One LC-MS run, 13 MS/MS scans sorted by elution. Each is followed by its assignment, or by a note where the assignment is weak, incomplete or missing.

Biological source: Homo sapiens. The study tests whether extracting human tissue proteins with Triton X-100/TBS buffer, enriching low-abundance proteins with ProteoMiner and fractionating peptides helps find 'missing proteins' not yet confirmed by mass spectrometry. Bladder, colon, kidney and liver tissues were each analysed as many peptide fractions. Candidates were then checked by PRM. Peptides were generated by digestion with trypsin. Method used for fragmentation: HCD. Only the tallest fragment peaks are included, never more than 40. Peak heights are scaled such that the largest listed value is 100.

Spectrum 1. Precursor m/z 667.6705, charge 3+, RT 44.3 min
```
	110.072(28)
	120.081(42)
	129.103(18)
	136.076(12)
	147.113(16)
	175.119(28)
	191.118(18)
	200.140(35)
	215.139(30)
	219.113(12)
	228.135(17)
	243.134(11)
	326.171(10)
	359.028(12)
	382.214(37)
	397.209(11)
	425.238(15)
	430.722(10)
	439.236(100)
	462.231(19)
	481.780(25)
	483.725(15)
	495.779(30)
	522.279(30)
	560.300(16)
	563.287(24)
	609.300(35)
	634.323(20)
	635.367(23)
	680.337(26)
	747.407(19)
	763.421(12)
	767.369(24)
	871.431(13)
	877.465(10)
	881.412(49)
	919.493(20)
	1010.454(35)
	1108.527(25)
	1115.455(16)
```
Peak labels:
175.119	y1 +R
462.231	y4 +TAD
609.300	y5 +F
680.337	y6 +A
767.369	y7 +S
881.412	y8 +N
1010.454	y9 +E
522.279	b4
635.367	b5 +L
763.421	b6 +Q
382.214	b6++
877.465	b7 +N
439.236	b7++
495.779	b8++ +L
560.300	b9++ +E
430.722	b7-NH3++
191.118	internal AF-CO
200.140	internal NL-CO
215.139	internal LE-CO
219.113	internal AF
228.135	internal NL
243.134	internal LE
110.072	imm(H)
120.081	imm(F)
First choice: VREHLQNLENSAFTADR with an M+1 precursor (prob. 90%)

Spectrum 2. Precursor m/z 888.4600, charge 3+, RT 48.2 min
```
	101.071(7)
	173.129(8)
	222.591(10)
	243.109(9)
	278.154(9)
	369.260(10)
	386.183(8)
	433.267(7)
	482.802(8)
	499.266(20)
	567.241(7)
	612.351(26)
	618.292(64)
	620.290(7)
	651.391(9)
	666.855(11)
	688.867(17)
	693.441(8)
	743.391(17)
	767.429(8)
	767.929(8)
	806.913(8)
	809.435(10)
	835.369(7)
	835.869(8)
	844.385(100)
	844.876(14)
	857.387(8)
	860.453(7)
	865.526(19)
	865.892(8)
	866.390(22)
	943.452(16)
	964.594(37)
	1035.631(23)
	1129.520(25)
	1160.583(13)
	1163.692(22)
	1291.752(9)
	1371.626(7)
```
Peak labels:
278.154	y2 +MK
618.292	y5 +PQD
844.385	y7 +PE
943.452	y8 +V
1129.520	y10 +GE
1371.626	y12 +NQ
369.260	b3 +VLR
693.441	b6 +PQV
865.526	b8 +TA
433.267	b8++
964.594	b9 +V
482.802	b9++
1035.631	b10 +A
1163.692	b11 +Q
1291.752	b12 +Q
767.429	b14++ +NQ
860.453	b16++ +GE
620.290	y11-H2O++
243.109	internal QN
567.241	internal PEPQD
101.071	imm(Q)
767.929	b14++ 13C
First choice: VLRPQVTAVAQQNQGEVPEPQDMK with an M+1 precursor (prob. 90%)

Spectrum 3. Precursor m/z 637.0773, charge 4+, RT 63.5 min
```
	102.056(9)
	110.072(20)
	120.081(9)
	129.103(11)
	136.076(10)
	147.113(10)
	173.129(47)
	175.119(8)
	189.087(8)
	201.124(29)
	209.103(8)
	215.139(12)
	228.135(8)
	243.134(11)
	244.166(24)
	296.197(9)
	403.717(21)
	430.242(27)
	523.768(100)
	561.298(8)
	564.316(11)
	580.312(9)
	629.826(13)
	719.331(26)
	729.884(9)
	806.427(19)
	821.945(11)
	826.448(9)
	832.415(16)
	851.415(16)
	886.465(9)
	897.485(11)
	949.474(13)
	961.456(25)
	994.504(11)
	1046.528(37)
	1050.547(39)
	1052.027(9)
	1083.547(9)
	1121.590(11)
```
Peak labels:
175.119	y1 +R
430.242	y4 +PAS
806.427	y8
403.717	y8++
1050.547	y10 +PF
1121.590	y11 +A
561.298	y11++
629.826	y12++ +H
729.884	y14++ +TV
821.945	y16++ +AL
886.465	y17++ +E
994.504	y19++ +SE
201.124	b2 +IS
296.197	b3-H2O
173.129	a2
209.103	internal HA
215.139	internal LT
243.134	internal IE
102.056	imm(E)
110.072	imm(H)
120.081	imm(F)
First choice: ISIENSEEALTVHAPFPAAHPASR with an M+1 precursor (prob. 90%)

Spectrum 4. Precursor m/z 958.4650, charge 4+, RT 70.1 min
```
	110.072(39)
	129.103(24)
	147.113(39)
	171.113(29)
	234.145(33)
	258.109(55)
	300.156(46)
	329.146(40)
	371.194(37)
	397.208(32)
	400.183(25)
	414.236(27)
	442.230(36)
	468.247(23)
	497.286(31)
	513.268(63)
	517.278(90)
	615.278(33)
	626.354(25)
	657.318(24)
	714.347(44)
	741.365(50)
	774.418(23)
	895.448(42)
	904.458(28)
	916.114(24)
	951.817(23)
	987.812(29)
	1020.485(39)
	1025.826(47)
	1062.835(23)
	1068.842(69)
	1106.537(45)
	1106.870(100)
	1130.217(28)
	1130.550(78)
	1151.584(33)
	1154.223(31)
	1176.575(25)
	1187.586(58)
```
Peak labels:
147.113	y1 +K
234.145	y2 +S
517.278	y4 +PW
774.418	y7 +SGL
1020.485	y9 +MD
1176.575	y11 +GV
657.318	y12++ +H
741.365	y14++ +AP
916.114	y27+++
1106.870	y32+++
1130.550	y33+++ +A
1154.223	y34+++ +A
171.113	b2 +LG
300.156	b3 +E
371.194	b4 +A
442.230	b5 +A
513.268	b6 +A
626.354	b7 +L
129.103	y1-H2O
414.236	a5
258.109	internal GEA
329.146	internal GEAA
397.208	internal LPDA
110.072	imm(H)
First choice: LGEAAALENN[Deamidated]TGSEATGPSRPLPDAPHGVMDSGLPWSK (prob. 35%) or LGEAAALEN[Deamidated]NTGSEATGPSRPLPDAPHGVMDSGLPWSK (prob. 35%) or LGEAAALENNTGSEATGPSRPLPDAPHGVMDSGLPWSK with an M+1 precursor (prob. 15%)

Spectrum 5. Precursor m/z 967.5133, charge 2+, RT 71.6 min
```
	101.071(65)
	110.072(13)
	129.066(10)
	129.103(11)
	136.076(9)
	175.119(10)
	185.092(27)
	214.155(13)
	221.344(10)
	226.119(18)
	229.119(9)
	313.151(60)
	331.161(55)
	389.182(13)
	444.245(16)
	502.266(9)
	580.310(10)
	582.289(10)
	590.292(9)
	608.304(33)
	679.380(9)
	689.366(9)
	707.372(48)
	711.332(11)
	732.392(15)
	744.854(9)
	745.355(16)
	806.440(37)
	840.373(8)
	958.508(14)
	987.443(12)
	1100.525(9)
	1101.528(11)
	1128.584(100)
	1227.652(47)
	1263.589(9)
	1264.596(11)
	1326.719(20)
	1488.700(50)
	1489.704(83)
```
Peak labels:
175.119	y1 +R
1128.584	y9
1227.652	y10 +V
1326.719	y11 +V
732.392	y12++ +H
229.119	b2 +EV
608.304	b5 +LEH
707.372	b6 +V
806.440	b7 +V
590.292	b5-H2O
689.366	b6-H2O
580.310	a5
679.380	a6
958.508	prec-H2O++
101.071	imm(Q)
110.072	imm(H)
First choice: EVLEHVVPELNVQC[Carbamidomethyl]LR (prob. 90%)
Likely also present: TTQIPQYLFEEGYTNK [z=2] - b3 331.161, b4 444.245, y5 582.289, y6 711.332, y7 840.373, y8 987.443, y9 1100.525, y10 1263.589, y12 1488.700

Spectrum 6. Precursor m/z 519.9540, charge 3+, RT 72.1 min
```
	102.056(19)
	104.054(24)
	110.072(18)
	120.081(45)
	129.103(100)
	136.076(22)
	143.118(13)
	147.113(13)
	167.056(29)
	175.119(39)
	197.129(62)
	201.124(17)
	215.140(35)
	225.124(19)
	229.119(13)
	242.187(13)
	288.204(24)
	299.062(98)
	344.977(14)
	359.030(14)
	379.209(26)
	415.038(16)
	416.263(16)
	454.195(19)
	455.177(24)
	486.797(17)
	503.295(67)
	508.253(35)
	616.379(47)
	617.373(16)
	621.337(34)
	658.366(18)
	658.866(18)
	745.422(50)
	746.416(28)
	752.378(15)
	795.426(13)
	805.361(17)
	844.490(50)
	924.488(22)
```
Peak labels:
175.119	y1 +R
288.204	y2 +L
416.263	y3 +Q
503.295	y4 +S
616.379	y5 +L
745.422	y6 +E
844.490	y7 +V
486.797	y8++ +K
658.366	y11++ +DDL
225.124	b2-H2O
455.177	b4-H2O
795.426	b7-H2O
102.056	a1
215.140	a2
658.866	y11++ 13C
First choice: Q[Deamidated]LDDLKVELSQLR (prob. 98%)

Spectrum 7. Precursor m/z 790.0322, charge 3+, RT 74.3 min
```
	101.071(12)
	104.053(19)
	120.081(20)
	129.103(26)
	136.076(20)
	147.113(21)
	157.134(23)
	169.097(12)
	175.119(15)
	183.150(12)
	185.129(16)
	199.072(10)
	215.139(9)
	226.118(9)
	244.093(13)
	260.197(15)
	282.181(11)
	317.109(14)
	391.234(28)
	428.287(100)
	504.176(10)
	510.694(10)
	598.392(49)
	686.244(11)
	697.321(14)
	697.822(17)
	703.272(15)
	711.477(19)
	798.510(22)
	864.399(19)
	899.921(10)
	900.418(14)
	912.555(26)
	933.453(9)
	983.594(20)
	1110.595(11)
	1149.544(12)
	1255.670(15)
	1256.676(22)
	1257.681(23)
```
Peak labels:
147.113	y1 +K
260.197	y2 +L
428.287	y4 +PA
598.392	y6 +GL
711.477	y7 +L
798.510	y8 +S
912.555	y9 +N
983.594	y10 +A
244.093	b2 +QD
504.176	b4 +ME
703.272	b6 +QA
129.103	y1-H2O
686.244	b6-NH3
101.071	a1
157.134	internal AL-CO
169.097	internal PA
185.129	internal AL
282.181	internal LPA
104.053	imm(M)
First choice: QDMEQAMTSSEM[Oxidation]ANSLGLPALK (prob. 55%) or QDMEQAM[Oxidation]TSSEMANSLGLPALK (prob. 45%)

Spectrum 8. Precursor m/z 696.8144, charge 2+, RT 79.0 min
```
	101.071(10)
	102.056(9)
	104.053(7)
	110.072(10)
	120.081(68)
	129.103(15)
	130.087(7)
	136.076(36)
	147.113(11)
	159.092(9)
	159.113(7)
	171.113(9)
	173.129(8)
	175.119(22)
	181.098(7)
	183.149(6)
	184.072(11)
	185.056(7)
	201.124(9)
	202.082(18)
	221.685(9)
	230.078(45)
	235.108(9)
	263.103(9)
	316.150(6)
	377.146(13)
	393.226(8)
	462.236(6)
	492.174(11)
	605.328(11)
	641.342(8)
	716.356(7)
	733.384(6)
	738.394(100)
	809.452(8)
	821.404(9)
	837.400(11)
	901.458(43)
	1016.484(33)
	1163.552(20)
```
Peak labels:
175.119	y1 +R
393.226	y3 +FA
641.342	y5 +TF
738.394	y6 +P
901.458	y7 +Y
1016.484	y8 +D
1163.552	y9 +F
230.078	b2 +ND
377.146	b3 +F
492.174	b4 +D
202.082	a2
235.108	internal DF-CO
263.103	internal DF
120.081	imm(F)
136.076	imm(Y)
First choice: NDFDYPTFFAR (prob. 99%)

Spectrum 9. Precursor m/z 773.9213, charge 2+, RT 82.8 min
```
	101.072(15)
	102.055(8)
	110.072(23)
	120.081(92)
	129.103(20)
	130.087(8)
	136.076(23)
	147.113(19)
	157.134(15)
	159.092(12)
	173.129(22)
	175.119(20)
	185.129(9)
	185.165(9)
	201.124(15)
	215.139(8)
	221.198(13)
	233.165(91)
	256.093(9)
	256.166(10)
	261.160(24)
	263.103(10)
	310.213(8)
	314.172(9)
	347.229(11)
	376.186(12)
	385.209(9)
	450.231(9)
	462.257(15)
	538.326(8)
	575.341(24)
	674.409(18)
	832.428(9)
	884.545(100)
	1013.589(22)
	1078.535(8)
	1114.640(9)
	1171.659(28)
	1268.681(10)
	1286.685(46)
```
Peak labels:
147.113	y1 +K
347.229	y3 +SL
462.257	y4 +D
575.341	y5 +L
674.409	y6 +V
884.545	y8 +PI
1013.589	y9 +E
1114.640	y10 +T
1171.659	y11 +G
1286.685	y12 +D
261.160	b2 +LF
376.186	b3 +D
129.103	y1-H2O
130.087	y1-NH3
1268.681	y12-H2O
233.165	a2
173.129	internal SL-CO
201.124	internal SL
263.103	internal FD
310.213	internal PIV
538.326	internal PIVLD
102.055	imm(E)
120.081	imm(F)
First choice: LFDGTEPIVLDSLK (prob. 70%) or LFN[Deamidated]GTEPIVLDSLK (prob. 20%)

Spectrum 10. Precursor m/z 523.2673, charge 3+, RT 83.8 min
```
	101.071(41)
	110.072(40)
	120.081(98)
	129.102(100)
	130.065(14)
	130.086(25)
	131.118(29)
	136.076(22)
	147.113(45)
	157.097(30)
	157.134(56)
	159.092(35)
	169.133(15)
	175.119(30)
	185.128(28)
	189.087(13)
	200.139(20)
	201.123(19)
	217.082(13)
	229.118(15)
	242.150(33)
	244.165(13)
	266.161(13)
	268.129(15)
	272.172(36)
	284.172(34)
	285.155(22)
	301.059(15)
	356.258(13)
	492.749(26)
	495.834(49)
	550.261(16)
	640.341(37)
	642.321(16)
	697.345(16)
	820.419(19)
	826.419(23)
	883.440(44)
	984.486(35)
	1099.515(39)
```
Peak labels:
147.113	y1 +K
284.172	y2 +H
640.341	y5 +NEL
826.419	y6 +W
883.440	y7 +G
984.486	y8 +T
492.749	y8++
1099.515	y9 +D
550.261	y9++
642.321	y11++ +AL
157.097	b1 +[Carbamyl]-L
285.155	b2 +Q
130.086	y1-NH3
266.161	y2-H2O
697.345	y12-H2O++
268.129	b2-NH3
129.102	a1
157.134	internal AL-CO
185.128	internal AL
189.087	internal DT-CO
201.123	internal LD-CO
217.082	internal DT
229.118	internal LD
101.071	imm(Q)
110.072	imm(H)
159.092	imm(W)
First choice: [Carbamyl]-LQALDTGWNELHK (prob. 99%)

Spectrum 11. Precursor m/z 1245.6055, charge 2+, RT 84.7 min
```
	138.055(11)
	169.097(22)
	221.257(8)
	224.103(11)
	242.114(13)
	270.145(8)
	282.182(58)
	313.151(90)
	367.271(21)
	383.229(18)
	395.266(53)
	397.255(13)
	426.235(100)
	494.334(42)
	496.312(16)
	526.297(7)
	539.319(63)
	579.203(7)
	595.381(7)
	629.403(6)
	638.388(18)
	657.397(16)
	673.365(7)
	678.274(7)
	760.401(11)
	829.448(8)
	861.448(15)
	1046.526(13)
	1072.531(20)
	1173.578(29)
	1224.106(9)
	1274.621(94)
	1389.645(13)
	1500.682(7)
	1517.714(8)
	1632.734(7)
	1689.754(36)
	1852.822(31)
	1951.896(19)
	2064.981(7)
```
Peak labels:
397.255	y3 +HLK
526.297	y4 +E
673.365	y5 +F
760.401	y6 +S
861.448	y7 +T
1046.526	y9 +GQ
1274.621	y11 +PM
1389.645	y12 +D
1517.714	y13 +Q
1632.734	y14 +D
1689.754	y15 +G
1852.822	y16 +Y
1951.896	y17 +V
2064.981	y18 +I
1173.578	y21++ +PAL
242.114	b2 +[Carbamyl]-TP
313.151	b3 +A
426.235	b4 +L
539.319	b5 +I
638.388	b6 +V
1500.682	y13-NH3
224.103	b2-H2O
169.097	internal PA
282.182	internal PAL
395.266	internal PALI
494.334	internal PALIV
657.397	internal PALIVY
First choice: [Carbamyl]-TPALIVYGDQDPMGQTSFEHLK (prob. 99%)

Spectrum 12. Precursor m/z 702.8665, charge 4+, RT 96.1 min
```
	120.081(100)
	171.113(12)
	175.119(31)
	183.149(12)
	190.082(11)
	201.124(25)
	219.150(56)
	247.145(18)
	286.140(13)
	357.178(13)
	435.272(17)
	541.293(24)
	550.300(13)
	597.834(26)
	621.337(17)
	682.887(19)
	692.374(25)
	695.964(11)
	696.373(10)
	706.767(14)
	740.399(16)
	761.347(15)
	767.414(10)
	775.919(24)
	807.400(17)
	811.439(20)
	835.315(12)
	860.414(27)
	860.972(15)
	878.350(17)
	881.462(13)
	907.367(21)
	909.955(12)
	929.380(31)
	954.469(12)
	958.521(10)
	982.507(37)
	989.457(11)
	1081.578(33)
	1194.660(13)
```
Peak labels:
175.119	y1 +R
696.373	y6
767.414	y7 +A
881.462	y8 +N
982.507	y9 +T
1081.578	y10 +V
541.293	y10++
1194.660	y11 +I
597.834	y11++
682.887	y13++ +GL
740.399	y14++ +D
775.919	y15++ +A
811.439	y16++ +A
860.972	y17++ +V
989.457	b10
201.124	a2
171.113	internal VA
219.150	internal FV-CO
247.145	internal FV
286.140	internal DGL
357.178	internal VAAD
120.081	imm(F)
First choice: EVPISN[Deamidated]GSGFVVAADGLIVTNAHVVADR (prob. 90%)

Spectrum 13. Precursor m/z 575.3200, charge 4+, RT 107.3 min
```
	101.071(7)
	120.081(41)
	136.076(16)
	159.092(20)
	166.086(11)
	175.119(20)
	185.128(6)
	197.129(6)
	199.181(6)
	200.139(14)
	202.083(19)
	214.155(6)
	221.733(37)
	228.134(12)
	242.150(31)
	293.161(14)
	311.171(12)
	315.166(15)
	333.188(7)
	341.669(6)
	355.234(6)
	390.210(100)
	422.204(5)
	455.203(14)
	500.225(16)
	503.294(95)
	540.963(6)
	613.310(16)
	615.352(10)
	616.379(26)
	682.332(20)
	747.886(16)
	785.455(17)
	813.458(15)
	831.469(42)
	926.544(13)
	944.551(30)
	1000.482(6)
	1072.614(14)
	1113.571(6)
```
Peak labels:
175.119	y1 +R
333.188	y3 +SA
390.210	y4 +G
503.294	y5 +I
616.379	y6 +I
831.469	y9 +GGT
944.551	y10 +L
1072.614	y11 +Q
500.225	b4
613.310	b5 +L
1000.482	b9
1113.571	b10 +I
813.458	y9-H2O
926.544	y10-H2O
682.332	b6-H2O
101.071	a1
200.139	internal NI-CO
202.083	internal SN
214.155	internal IQ-CO
228.134	internal NI
242.150	internal IQ
315.166	internal SNI
355.234	internal IIQ
159.092	imm(W)
First choice: QANWLSVSNIIQLGGTIIGSAR (prob. 99%)